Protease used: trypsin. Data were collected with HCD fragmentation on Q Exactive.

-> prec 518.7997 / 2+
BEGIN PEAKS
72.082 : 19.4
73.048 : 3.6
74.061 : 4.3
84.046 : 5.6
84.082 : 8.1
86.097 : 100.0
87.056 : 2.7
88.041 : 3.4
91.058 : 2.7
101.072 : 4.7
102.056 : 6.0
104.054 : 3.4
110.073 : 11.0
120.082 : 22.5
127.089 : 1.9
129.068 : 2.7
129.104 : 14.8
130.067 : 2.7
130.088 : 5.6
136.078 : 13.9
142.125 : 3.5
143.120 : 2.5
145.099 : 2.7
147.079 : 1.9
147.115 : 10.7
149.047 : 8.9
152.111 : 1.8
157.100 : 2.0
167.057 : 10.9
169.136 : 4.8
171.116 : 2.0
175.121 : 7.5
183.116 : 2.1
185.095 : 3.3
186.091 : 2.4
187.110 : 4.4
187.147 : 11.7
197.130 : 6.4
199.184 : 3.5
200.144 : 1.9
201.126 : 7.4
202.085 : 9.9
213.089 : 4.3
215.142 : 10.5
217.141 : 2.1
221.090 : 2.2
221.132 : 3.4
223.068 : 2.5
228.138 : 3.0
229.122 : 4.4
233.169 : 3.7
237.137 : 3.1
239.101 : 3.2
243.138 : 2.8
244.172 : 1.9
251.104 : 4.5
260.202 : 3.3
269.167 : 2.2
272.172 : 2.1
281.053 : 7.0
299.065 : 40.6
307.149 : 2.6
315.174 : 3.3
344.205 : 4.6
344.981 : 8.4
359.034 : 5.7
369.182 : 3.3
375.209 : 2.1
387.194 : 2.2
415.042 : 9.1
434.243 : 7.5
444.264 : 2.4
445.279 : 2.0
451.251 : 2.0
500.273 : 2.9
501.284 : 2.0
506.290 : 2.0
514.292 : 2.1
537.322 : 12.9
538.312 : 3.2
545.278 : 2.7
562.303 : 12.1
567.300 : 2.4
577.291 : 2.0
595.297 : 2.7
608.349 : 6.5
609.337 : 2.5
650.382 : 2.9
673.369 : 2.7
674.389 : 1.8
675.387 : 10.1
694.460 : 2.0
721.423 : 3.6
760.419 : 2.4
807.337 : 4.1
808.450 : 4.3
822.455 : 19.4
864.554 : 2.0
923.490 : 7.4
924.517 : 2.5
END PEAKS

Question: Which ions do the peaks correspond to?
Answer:
175.121	y1 +R
434.243	y4 +SAT
562.303	y5 +Q
675.387	y6 +L
822.455	y7 +F
215.142	b2 +IT
545.278	y5-NH3
197.130	b2-H2O
344.205	b3-H2O
673.369	b6-NH3
187.147	a2
74.061	Imm-T
84.046	Imm-Q-NH3
86.097	Imm-L/I
101.072	Imm-Q
120.082	Imm-F

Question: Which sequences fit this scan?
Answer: ITFLQSATR
P(correct): 99%

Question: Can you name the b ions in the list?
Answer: b2.